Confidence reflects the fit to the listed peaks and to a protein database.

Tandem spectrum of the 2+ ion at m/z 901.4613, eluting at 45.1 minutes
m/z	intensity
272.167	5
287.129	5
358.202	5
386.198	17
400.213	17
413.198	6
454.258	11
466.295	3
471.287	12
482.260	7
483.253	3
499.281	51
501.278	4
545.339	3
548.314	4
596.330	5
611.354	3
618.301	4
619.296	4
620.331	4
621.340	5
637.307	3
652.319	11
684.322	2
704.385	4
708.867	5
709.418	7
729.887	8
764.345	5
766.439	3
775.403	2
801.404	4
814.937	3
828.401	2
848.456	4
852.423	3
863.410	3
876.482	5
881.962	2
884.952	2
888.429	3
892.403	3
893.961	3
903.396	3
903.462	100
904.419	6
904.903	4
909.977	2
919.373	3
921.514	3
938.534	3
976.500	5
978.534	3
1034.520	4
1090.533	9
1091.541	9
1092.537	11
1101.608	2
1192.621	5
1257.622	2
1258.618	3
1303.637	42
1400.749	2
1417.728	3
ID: VTGQIPTEEQVSWLSK
ID confidence: 0.85
Also possible: none in contention
Mods: none
Calculated mass: 1800.9258 Da
Error: -9.8 ppm
Share of listed intensity explained: 39%
Backbone bonds with an ion: 6 of 15
Order not fixed by the main ion series: V1-T2, G3-Q4, T7-E8, E9-V11, S12-K16
Peak identities: 287.129 [internal TGQ], 358.202 [a4], 386.198 [b4], 400.213 [internal TGQI], 471.287 [a5], 482.260 [b5-NH3], 499.281 [b5], 596.330 [b6], 620.331 [y5], 652.319 [y11 2+], 708.867 [y12 2+], 801.404 [y14 2+], 976.500 [y8], 1303.637 [y11]

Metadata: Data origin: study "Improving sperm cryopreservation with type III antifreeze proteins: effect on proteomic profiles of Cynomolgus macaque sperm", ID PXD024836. Proteins were subjected to digestion with trypsin. MS used: timsTOF Pro.